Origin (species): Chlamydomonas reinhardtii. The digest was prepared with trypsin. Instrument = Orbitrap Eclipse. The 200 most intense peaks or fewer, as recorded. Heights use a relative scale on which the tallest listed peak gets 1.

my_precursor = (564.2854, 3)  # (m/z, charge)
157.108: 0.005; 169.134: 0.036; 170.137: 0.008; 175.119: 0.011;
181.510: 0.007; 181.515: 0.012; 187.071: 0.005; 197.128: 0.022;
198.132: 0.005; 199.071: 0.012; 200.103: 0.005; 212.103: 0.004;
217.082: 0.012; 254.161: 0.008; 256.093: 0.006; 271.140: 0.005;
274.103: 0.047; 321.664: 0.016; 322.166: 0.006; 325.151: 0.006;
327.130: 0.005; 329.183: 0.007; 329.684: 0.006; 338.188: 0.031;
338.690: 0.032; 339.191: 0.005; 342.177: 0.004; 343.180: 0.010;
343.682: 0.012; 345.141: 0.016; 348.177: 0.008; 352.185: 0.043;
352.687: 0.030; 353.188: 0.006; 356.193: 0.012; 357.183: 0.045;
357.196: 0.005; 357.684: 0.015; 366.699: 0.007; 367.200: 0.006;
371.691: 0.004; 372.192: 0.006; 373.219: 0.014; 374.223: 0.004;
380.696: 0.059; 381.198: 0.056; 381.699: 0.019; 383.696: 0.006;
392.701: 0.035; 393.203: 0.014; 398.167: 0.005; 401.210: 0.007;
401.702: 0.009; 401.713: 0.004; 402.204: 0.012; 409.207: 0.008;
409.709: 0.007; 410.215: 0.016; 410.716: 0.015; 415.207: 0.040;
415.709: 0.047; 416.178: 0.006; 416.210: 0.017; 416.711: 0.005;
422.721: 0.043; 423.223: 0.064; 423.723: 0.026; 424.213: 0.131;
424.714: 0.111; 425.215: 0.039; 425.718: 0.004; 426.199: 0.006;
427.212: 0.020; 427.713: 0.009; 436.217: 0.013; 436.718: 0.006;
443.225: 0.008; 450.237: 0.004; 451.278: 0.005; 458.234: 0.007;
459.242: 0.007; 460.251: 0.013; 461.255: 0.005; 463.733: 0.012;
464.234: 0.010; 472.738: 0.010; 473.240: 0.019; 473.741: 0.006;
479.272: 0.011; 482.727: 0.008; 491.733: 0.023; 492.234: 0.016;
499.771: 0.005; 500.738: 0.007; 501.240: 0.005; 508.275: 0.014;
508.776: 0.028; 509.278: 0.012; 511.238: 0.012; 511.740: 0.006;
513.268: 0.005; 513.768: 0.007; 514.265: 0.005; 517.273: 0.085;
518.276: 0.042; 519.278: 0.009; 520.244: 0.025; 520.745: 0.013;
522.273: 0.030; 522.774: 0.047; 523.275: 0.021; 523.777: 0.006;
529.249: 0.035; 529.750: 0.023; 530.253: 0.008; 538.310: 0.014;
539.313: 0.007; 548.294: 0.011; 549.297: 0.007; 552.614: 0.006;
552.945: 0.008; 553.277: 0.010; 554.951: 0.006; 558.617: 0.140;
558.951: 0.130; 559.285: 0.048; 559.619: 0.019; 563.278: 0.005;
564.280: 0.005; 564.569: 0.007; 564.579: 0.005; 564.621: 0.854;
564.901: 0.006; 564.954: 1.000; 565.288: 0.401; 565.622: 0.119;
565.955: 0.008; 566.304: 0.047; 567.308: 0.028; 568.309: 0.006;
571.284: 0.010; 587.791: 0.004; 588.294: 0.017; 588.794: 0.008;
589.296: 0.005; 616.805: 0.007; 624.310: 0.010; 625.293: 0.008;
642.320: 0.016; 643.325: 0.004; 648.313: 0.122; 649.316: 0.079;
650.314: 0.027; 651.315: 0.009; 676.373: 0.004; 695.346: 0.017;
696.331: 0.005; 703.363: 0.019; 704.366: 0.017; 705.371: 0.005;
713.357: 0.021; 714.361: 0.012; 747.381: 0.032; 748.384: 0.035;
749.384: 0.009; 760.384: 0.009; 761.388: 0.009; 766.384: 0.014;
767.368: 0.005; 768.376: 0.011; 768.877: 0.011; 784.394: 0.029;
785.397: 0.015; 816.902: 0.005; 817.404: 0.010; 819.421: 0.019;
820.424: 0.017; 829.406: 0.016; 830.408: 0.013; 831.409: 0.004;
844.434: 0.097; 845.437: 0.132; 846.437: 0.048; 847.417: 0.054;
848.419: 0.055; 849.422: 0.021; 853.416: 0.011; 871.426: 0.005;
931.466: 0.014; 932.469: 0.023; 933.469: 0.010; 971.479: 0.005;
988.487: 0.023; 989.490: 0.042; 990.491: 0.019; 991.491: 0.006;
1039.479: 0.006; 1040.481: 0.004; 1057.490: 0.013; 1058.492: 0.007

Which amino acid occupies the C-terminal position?
Arginine, i.e. R.

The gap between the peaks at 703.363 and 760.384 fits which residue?
Here the gap is 57.021, a match for glycine (G) with its residue mass of 57.021.

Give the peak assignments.
175.12 is y1 +R; 373.22 is y3 +PT; 460.25 is y4 +S; 517.27 is y5 +G; 648.31 is y6 +M; 747.38 is y7 +V; 844.43 is y8 +P; 422.72 is y8^2; 931.47 is y9 +S; 988.49 is y10 +G; 254.16 is b2 +RP; 479.27 is b5 +GPA; 566.30 is b6 +S; 703.36 is b7 +H; 352.19 is b7^2; 760.38 is b8 +G; 380.70 is b8^2; 847.42 is b9 +S; 424.21 is b9^2; 472.74 is b10^2 +P; 522.27 is b11^2 +V; 587.79 is b12^2 +M; 157.11 is y1-H2O; 356.19 is y3-NH3; 443.23 is y4-NH3; 548.29 is b6-H2O; 343.18 is b7-H2O^2; 371.69 is b8-H2O^2; 829.41 is b9-H2O; 415.21 is b9-H2O^2; 463.73 is b10-H2O^2; 513.27 is b11-H2O^2; 451.28 is a5; 538.31 is a6; 819.42 is a9; 169.13 is int PV-CO; 197.13 is int PV; 170.14 is int PV-CO+i; 198.13 is int PV+i; 352.69 is b7^2+i; 353.19 is b7^2+2i; 357.20 is y3-NH3+i; 374.22 is y3+i; 381.20 is b8^2+i; 381.70 is b8^2+2i; 424.71 is b9^2+i; 425.22 is b9^2+2i; 425.72 is b9^2+3i; 461.26 is y4+i; 464.23 is b10-H2O^2+i; 518.28 is y5+i; 519.28 is y5+2i; 539.31 is a6+i; 549.30 is b6-H2O+i; 567.31 is b6+i; 568.31 is b6+2i; 649.32 is y6+i; 650.31 is y6+2i; 651.32 is y6+3i; 704.37 is b7+i; 705.37 is b7+2i; 820.42 is a9+i; 830.41 is b9-H2O+i; 831.41 is b9-H2O+2i; 848.42 is b9+i; 849.42 is b9+2i

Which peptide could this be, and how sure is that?
1. RPGPASHGSPVMGSPTR	high

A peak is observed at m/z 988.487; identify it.
That peak, m/z 988.487, is y10: the last 10 residues (GSPVMGSPTR), charge 1+.

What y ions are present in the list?
y1, y3, y4, y5, y6, y7, y8, y9 and y10.

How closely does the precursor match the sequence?
By calculation the m/z is 564.2863, which means an error of -1.5 ppm.